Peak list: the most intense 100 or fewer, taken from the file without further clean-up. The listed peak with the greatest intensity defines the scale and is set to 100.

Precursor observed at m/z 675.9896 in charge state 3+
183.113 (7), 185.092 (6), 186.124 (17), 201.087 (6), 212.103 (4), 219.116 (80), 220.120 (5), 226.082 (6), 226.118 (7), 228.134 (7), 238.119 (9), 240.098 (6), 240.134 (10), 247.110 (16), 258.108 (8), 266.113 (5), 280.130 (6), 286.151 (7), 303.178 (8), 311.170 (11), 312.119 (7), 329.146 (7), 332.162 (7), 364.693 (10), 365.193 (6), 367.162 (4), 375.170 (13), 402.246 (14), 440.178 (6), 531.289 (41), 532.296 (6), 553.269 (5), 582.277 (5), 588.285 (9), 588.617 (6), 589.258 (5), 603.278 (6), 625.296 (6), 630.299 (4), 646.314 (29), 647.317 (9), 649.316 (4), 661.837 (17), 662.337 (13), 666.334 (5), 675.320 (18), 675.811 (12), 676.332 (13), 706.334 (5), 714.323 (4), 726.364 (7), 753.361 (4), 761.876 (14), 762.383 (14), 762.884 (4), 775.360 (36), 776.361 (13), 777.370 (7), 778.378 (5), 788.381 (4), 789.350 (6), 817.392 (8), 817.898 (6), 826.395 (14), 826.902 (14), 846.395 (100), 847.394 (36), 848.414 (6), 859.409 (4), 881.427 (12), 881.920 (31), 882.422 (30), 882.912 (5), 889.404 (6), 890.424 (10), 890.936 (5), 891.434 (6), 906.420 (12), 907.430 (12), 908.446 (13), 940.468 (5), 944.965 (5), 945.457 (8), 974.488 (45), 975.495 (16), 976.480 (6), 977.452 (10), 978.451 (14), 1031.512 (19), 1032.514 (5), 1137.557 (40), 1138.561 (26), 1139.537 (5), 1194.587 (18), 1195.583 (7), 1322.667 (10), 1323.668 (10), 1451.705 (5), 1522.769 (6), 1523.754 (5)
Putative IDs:
- M[Oxidation]VQEAEKYK[Carbamidomethyl]AEDEVQR	40%
- M[Oxidation]VQEAEK[Carbamidomethyl]YKAEDEVQR	35%
Assigned peaks (best match):
303.178: y2+
402.246: y3+
531.289: y4+
646.314: y5+
775.360: y6+
846.395: y7+
1031.512: y8+
1194.587: y9+
1322.667: y10+
661.837: y10++
1451.705: y11+
726.364: y11++
1522.769: y12+
761.876: y12++
826.395: y13++
890.424: y14++
247.110: b2+
375.170: b3+
286.151: y2-NH3+
753.361: y12-NH3++
817.392: y13-H2O++
881.427: y14-H2O++
881.920: y14-NH3++
183.113: b2-CH4SO+
311.170: b3-CH4SO+
977.452: b8-H2O+
582.277: b9-NH3++
219.116: a2+
201.087: int(EA)
228.134: int(VQ)
240.098: int(QE-H2O)
258.108: int(QE)
329.146: int(QEA)
220.120: a2+ iso1
532.296: y4+ iso1
647.317: y5+ iso1
662.337: y10++ iso1
762.383: y12++ iso1
762.884: y12++ iso2
776.361: y6+ iso1
777.370: y6+ iso2
778.378: y6+ iso3
817.898: y13-H2O++ iso1
826.902: y13++ iso1
847.394: y7+ iso1
882.422: y14-NH3++ iso1
1032.514: y8+ iso1
1195.583: y9+ iso1
1323.668: y10+ iso1

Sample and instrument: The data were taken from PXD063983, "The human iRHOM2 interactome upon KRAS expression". In terms of species, the sample is from Homo sapiens. Peptides were produced with trypsin as the protease. Spectra were recorded on Q Exactive using HCD fragmentation.